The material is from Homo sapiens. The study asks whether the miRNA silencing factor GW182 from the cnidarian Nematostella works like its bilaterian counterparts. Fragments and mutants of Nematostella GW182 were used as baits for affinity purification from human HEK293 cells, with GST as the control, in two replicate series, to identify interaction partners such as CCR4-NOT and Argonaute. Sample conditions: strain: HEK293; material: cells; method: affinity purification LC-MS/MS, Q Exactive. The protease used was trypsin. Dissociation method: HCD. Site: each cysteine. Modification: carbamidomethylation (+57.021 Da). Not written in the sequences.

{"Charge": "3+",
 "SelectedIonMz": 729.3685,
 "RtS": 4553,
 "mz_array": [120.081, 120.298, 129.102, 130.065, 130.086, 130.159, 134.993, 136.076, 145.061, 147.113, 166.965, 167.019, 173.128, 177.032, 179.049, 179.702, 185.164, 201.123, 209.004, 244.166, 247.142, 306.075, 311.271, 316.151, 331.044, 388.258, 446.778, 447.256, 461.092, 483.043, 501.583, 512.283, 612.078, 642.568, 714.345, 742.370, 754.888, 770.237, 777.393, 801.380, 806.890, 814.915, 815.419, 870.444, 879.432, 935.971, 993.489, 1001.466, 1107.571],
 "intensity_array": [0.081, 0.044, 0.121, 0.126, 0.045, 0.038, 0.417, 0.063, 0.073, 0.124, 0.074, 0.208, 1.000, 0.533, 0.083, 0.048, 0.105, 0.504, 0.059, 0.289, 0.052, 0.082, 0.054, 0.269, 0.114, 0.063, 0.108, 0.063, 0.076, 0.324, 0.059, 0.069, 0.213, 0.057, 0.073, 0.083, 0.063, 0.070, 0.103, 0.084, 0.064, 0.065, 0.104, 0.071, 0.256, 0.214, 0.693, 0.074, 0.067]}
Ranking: {"SLDLEGLRSTLAESSDHVEK": "90%"}
Matched intensity: 50%; Measured neutral mass: 2185.084 Da; Residues whose order the peaks leave open: S1-L2, G6-L11, A12-E13, S15-D16, H17-E19
Matched peaks: 129.102 = y1-H2O; 130.086 = y1-NH3; 147.113 = y1; 173.128 = a2; 201.123 = b2; 316.151 = b3; 512.283 = y4; 714.345 = y6; 777.393 = y14-H2O++; 801.380 = y7; 814.915 = y15++; 815.419 = y15++ 13C; 870.444 = y16-H2O++; 879.432 = y16++; 935.971 = y17++; 993.489 = y18++; 1001.466 = y9